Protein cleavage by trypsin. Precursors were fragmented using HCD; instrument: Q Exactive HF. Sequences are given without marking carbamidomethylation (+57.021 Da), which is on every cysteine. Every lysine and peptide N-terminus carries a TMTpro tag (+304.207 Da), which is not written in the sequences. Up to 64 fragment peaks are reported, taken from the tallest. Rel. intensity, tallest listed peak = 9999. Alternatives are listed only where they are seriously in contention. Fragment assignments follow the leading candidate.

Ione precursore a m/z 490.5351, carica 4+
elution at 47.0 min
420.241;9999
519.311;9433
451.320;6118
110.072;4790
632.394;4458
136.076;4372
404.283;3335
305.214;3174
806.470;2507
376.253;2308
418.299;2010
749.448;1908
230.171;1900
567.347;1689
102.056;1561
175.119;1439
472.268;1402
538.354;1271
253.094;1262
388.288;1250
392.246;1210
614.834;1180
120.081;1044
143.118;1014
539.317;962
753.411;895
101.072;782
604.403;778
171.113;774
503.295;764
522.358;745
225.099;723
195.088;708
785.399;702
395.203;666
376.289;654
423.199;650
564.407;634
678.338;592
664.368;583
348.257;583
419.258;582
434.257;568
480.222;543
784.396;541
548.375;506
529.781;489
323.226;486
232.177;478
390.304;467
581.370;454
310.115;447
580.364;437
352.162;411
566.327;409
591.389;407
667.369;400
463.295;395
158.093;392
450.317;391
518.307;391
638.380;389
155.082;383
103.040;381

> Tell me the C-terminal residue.
K (lysine).

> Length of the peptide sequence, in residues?
13 amino acid residues.

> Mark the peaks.
451.320 = y1 | 538.354 = y2 | 749.448 = y4 | 806.470 = y5 | 472.268 = y6^2 | 529.781 = y7^2 | 614.834 = y9^2 | 664.368 = y10^2 | 420.241 = b1 | 519.311 = b2 | 632.394 = b3 | 392.246 = a1 | 604.403 = a3 | 143.118 = int(VA-28) | 155.082 = int(GP) | 171.113 = int(VA) | 195.088 = int(HG) | 225.099 = int(DH-28) | 253.094 = int(DH) | 310.115 = int(DHG) | 352.162 = int(VDH) | 423.199 = int(AVDH) | 110.072 = immonium H | 305.214 = cleaved tag

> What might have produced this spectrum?
DVIVAVDHGPNSK
Reliability: almost certain

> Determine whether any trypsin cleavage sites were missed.
There are none.